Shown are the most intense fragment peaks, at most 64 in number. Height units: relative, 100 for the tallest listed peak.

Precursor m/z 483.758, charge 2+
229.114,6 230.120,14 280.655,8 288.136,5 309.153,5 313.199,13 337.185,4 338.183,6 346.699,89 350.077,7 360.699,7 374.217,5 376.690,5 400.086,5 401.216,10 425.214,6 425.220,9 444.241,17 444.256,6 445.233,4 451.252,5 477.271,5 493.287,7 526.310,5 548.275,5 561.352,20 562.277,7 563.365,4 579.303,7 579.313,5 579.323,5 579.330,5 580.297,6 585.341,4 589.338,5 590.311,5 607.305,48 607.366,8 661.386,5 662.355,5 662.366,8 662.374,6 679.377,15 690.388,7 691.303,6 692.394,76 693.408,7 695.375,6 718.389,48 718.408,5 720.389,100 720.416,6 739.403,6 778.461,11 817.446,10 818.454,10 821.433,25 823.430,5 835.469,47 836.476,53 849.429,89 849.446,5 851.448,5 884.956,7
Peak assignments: {"y5": 679.377, "y7 +GV": 835.469, "b3 +MGV": 288.136, "b4 +R": 444.241, "b5 +Y": 607.305, "b6 +I": 720.389, "b6++": 360.699, "b7 +E": 849.429, "b7++": 425.220, "y5-NH3": 662.355, "y7-NH3": 818.454, "a5": 579.313, "a6": 692.394, "a7": 821.433, "int GVR": 313.199}
Potential peptides:
1. MGVRYIEV | confident, 99%
Modified residues: none
Monoisotopic mass: 965.5004 Da
Organism: Mus musculus
Measured neutral mass: 965.501 Da
Order taken from the database: G2-V3

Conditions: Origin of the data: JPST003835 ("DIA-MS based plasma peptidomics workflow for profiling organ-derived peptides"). The analysed material came from Mus musculus. Sample conditions: material: plasma; extract: endogenous peptide extract. Digestion enzyme: none used. Spectra were acquired on timsTOF HT.